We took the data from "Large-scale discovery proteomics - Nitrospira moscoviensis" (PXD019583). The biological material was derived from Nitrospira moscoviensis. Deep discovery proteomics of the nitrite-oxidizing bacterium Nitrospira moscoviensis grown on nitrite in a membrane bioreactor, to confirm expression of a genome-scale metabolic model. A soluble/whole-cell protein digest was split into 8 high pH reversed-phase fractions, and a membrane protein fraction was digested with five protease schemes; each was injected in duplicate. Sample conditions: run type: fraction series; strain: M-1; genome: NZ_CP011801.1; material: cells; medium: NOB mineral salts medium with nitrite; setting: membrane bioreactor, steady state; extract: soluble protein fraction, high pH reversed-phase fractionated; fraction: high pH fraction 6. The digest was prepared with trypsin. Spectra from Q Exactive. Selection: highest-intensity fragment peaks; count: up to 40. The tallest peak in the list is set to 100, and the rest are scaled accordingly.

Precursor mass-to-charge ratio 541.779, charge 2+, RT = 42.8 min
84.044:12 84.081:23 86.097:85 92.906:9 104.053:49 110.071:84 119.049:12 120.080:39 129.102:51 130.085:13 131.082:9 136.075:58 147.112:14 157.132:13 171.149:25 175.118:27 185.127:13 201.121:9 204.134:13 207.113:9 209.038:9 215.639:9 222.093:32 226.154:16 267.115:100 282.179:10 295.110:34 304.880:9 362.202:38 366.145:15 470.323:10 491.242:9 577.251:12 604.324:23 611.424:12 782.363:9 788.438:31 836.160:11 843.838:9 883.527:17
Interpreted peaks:
  267.115 a2
  86.097 immonium L/I
  136.075 immonium Y
  129.102 y1-H2O
  104.053 immonium M
  362.202 y4
  295.110 b2
  788.438 y8
  84.081 immonium K-NH3
  604.324 y6
  366.145 b3
  147.112 y1
  185.127 internal AI
  130.085 y1-NH3
  204.134 y2
  157.132 internal AI-CO
  84.044 immonium E-H2O
  491.242 y5
Peptide matches:
1. MYAIIETGGK | near certain, 99%
Mods: none; Molecular formula: C48H79N11O15S; Theoretical neutral mass: 1081.5478 Da; Intensity explained: 60%; Backbone bonds with an ion: 7 of 9; From protein: Large ribosomal subunit protein bL21 (rplU, A0A0K2G982); Observed mass: 1081.543 Da